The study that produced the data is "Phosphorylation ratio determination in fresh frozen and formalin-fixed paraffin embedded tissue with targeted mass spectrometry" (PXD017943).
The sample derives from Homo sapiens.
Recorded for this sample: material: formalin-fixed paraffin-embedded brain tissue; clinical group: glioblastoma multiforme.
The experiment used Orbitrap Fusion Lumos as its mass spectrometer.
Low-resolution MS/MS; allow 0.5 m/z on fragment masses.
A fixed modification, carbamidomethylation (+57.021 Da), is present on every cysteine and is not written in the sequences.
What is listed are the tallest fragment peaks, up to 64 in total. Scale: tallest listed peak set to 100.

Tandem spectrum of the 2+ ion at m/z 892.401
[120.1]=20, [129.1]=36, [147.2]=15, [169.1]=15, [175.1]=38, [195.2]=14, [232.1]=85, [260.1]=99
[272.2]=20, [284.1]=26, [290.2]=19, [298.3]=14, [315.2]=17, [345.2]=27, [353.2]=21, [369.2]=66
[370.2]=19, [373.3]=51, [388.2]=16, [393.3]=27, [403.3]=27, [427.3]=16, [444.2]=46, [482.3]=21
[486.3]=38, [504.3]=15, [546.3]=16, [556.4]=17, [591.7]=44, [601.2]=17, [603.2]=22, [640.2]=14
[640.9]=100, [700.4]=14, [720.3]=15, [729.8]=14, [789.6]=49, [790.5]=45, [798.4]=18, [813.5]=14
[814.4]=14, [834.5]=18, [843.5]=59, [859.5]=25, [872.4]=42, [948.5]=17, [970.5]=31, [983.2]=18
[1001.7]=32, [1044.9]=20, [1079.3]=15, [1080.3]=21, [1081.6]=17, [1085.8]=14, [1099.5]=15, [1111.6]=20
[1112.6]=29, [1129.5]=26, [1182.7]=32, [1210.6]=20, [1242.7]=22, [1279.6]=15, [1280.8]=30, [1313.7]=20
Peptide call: CVIALQEGDVDT[Phospho]LDR [99%]
PTMs: phosphorylation on T12 | Calculated monoisotopic mass: 1782.7859 Da | Bonds covered: 9 of 14
What each peak is:
mz,ion
175.1,y1+
232.1,a2+
260.1,b2+
272.2,y2-H2O+
290.2,y2+
345.2,a3+
373.3,b3+
403.3,y3+
444.2,b4+
486.3,y4-H3PO4+
700.4,y6-H3PO4+
798.4,y6+
814.4,b7+
843.5,precursor-H3PO4++
872.4,y8-H3PO4+
970.5,y8+
1099.5,y9+
1129.5,y10-H3PO4+
1242.7,y11-H3PO4+
1313.7,y12-H3PO4+